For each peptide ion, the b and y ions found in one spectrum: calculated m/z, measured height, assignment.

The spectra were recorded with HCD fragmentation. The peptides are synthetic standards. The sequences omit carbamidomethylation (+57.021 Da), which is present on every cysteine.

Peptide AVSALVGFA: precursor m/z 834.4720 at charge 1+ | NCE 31
mz[171.113]=14 = b2
mz[237.123]=10 = y2
mz[258.145]=19 = b3
mz[294.145]=10 = y3
mz[329.182]=66 = b4
mz[393.213]=12 = y4
mz[442.266]=100 = b5
mz[541.334]=19 = b6
mz[598.356]=12 = b7

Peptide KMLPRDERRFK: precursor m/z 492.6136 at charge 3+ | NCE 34
mz[147.113]=2 = y1
mz[294.181]=2 = y2
mz[303.695]=9 = y4^2
mz[368.217]=100 = y5^2
mz[552.307]=6 = y8^2
mz[591.830]=5 = b9^2
mz[608.849]=7 = y9^2
mz[665.364]=10 = b10^2
mz[674.369]=19 = y10^2
mz[741.408]=67 = b6
mz[870.450]=2 = b7

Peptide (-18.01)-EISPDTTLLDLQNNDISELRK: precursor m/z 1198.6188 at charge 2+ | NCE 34
mz[147.113]=3 = y1
mz[225.123]=3 = b2
mz[303.214]=20 = y2
mz[312.155]=9 = b3
mz[409.208]=4 = b4
mz[416.298]=37 = y3
mz[524.235]=28 = b5
mz[545.341]=13 = y4
mz[608.818]=2 = y10^2
mz[625.283]=38 = b6
mz[632.373]=48 = y5
mz[665.360]=3 = y11^2
mz[722.873]=4 = y12^2
mz[726.330]=8 = b7
mz[745.457]=57 = y6
mz[779.415]=4 = y13^2
mz[835.957]=5 = y14^2
mz[839.415]=4 = b8
mz[860.484]=15 = y7
mz[886.481]=4 = y15^2
mz[937.005]=5 = y16^2
mz[952.499]=4 = b9
mz[974.527]=22 = y8
mz[1043.045]=9 = y18^2
mz[1067.526]=2 = b10
mz[1086.561]=2 = y19^2
mz[1088.569]=56 = y9
mz[1180.610]=3 = b11
mz[1216.628]=49 = y10
mz[1329.712]=71 = y11
mz[1444.739]=100 = y12
mz[1557.823]=65 = y13
mz[1670.907]=27 = y14
mz[1771.955]=13 = y15
mz[1873.003]=3 = y16
mz[1988.029]=2 = y17

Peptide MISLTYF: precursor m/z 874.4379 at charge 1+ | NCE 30
mz[245.132]=75 = b2
mz[329.150]=41 = y2
mz[332.164]=100 = b3
mz[445.248]=16 = b4
mz[546.296]=22 = b5

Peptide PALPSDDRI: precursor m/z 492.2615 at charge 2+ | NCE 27
mz[169.097]=64 = b2
mz[282.181]=31 = b3
mz[288.203]=3 = y2
mz[351.674]=12 = y6^2
mz[403.230]=8 = y3
mz[408.217]=10 = y7^2
mz[581.293]=1 = b6
mz[605.289]=5 = y5
mz[702.342]=100 = y6
mz[815.426]=18 = y7
mz[886.463]=10 = y8

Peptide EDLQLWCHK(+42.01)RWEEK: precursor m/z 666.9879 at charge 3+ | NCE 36
mz[147.113]=24 = y1
mz[245.077]=60 = b2
mz[276.155]=24 = y2
mz[358.161]=7 = b3
mz[527.775]=31 = y7^2
mz[591.277]=7 = y4
mz[607.790]=58 = y8^2
mz[700.830]=100 = y9^2
mz[747.378]=25 = y5
mz[757.372]=70 = y10^2
mz[821.401]=16 = y11^2
mz[877.943]=16 = y12^2
mz[917.484]=33 = y6
mz[935.457]=11 = y13^2
mz[1054.543]=53 = y7
mz[1214.573]=54 = y8
mz[1400.653]=20 = y9

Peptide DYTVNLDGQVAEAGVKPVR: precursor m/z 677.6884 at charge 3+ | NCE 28
mz[175.119]=2 = y1
mz[279.098]=19 = b2
mz[363.735]=2 = y7^2
mz[371.240]=12 = y3
mz[380.145]=24 = b3
mz[428.256]=2 = y8^2
mz[463.775]=3 = y9^2
mz[479.214]=2 = b4
mz[499.335]=5 = y4
mz[513.309]=3 = y10^2
mz[577.338]=2 = y11^2
mz[593.257]=2 = b5
mz[605.849]=26 = y12^2
mz[655.425]=7 = y6
mz[663.362]=53 = y13^2
mz[706.341]=4 = b6
mz[719.904]=32 = y14^2
mz[726.462]=8 = y7
mz[776.926]=100 = y15^2
mz[826.460]=30 = y16^2
mz[855.505]=7 = y8
mz[876.984]=24 = y17^2
mz[926.542]=15 = y9
mz[1025.610]=7 = y10
mz[1210.690]=3 = y12
mz[1325.717]=3 = y13

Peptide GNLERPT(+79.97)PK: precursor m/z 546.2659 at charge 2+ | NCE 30
mz[147.113]=8 = y1
mz[172.072]=16 = b2
mz[244.166]=100 = y2
mz[285.156]=5 = b3
mz[414.198]=3 = b4
mz[460.734]=7 = y7^2
mz[517.755]=4 = y8^2
mz[522.232]=12 = y4
mz[570.299]=24 = b5
mz[667.352]=1 = b6
mz[678.333]=7 = y5
mz[807.376]=7 = y6
mz[848.366]=18 = b7
mz[920.460]=4 = y7